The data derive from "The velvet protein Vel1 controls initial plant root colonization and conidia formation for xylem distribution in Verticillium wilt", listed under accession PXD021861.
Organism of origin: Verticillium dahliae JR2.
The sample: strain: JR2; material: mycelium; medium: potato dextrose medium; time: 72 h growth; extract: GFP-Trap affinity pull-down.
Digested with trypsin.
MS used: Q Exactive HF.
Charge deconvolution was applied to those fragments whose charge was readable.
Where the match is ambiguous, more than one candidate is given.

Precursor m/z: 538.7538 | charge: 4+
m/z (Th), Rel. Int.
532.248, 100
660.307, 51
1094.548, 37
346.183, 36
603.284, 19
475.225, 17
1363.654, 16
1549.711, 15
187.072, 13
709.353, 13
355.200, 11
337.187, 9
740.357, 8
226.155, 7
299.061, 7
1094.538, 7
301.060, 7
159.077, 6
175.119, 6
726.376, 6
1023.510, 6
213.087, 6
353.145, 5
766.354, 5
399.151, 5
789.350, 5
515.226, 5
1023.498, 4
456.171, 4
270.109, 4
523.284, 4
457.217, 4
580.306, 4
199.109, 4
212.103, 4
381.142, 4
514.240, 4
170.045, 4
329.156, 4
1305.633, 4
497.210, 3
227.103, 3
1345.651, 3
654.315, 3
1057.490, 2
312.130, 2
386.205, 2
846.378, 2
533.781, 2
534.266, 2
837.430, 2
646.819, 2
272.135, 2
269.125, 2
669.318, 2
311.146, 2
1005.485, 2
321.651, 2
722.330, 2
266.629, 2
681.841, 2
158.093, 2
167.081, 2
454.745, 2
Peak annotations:
158.093 y(1)-NH3
159.077 int. GE-CO
175.119 y(1)
187.072 int. GE
199.109 int. PE-CO
213.087 int. PN(+0.98)
226.155 b(2)
227.103 int. PE
266.629 y(5)++
270.109 int. PN(+0.98)G
272.135 y(2)-NH3
321.651 y(7)-H2O++
329.156 y(3)-NH3
337.187 b(3)-H2O
346.183 y(3)
355.200 b(3)
386.205 int. AGEK
399.151 int. DAPN(+0.98)
454.745 b(9)++
456.171 int. PN(+0.98)GEG
457.217 y(4)-H2O
475.225 y(4)
514.240 y(5)-H2O
515.226 y(5)-NH3
523.284 b(5)
532.248 y(5)
580.306 b(6)
603.284 y(6)
660.307 y(7)
709.353 b(7)
722.330 y(15)++
766.354 b(16)-H2O++
789.350 y(8)
846.378 y(9)
1023.510 b(10)
1094.548 b(11)
1345.651 b(14)-H2O
1363.654 b(14)
1549.711 b(16)
Best match: KPEPAGEKADAPN(+0.98)GEGAGEGNR (90%); or KPEPAGEKADAPNGEGAGEGNR as its M+1 isotope (5%)
Modified residues: deamidation on N13
Elemental formula: C87H138N28O36
Matched intensity: 83%
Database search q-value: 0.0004
From protein: RRM domain-containing protein (BJF96_g2511, A0A2J8FCL4)
Location: 126-147
Taxon: Verticillium dahliae
Precursor neutral mass: 2150.986 Da
Order not fixed by the main ion series: K1-P2, P4-A5, K8-A9, P12-N13, G20-N21